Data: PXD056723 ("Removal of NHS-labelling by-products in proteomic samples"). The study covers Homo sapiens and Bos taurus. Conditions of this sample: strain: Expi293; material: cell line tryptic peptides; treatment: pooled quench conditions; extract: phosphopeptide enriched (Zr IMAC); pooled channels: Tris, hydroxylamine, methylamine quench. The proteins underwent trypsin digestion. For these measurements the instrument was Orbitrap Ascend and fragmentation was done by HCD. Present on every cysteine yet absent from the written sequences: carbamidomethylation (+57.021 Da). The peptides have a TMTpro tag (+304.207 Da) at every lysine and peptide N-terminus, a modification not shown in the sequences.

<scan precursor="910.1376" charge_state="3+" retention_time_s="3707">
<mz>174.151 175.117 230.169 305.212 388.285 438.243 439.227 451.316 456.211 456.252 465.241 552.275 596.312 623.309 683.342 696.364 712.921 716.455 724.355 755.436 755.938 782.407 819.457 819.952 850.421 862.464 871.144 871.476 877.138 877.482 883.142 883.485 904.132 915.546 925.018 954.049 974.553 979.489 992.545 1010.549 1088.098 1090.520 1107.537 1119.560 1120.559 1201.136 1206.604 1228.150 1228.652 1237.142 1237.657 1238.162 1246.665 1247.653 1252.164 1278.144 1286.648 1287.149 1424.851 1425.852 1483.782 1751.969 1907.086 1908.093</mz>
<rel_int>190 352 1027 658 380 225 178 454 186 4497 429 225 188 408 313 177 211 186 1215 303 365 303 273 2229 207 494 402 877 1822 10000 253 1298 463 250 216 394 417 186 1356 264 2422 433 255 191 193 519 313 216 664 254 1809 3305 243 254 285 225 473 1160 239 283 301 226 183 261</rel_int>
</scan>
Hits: {"CSATPSAQVKPIVSAS[Phospho]PPSR": "confident, 98%"}
Formula: C102[13C]14H197N28[15N]4O38PS
Cleavages seen: 11 of 19
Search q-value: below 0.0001
Source protein: RNA-binding protein 33 (RBM33, Q96EV2)
Residues: 726-745
Species: Homo sapiens
Neutral mass: 2727.391 Da
Order not fixed by the main ion series: P5-Q8, P11-I12, S14-S16, P17-S19
Interpreted peaks: 877.482 p-H3PO4+++, 456.252 y4, 1088.098 b16-H3PO4++, 819.952 b10++, 992.545 y10-H3PO4, 724.355 b4, 305.212 cleaved tag, 904.132 p-H2O+++, 1090.520 y10, 465.241 b1, 974.553 b13++, 623.309 b3, 954.049 y16-H3PO4++, 175.117 y1, 683.342 y7-H3PO4, 1206.604 b9, 782.407 y8-H3PO4, 1425.852 y11-H3PO4 iso1, 1908.093 y16-H3PO4 iso1, 1107.537 b8, 915.546 internal PSAQVK, 1424.851 y11-H3PO4, 438.243 y4-H2O, 552.275 b2, 925.018 b12++, 712.921 y11-H3PO4++, 596.312 y6-H3PO4, 1907.086 y16-H3PO4, 439.227 y4-NH3, 696.364 a4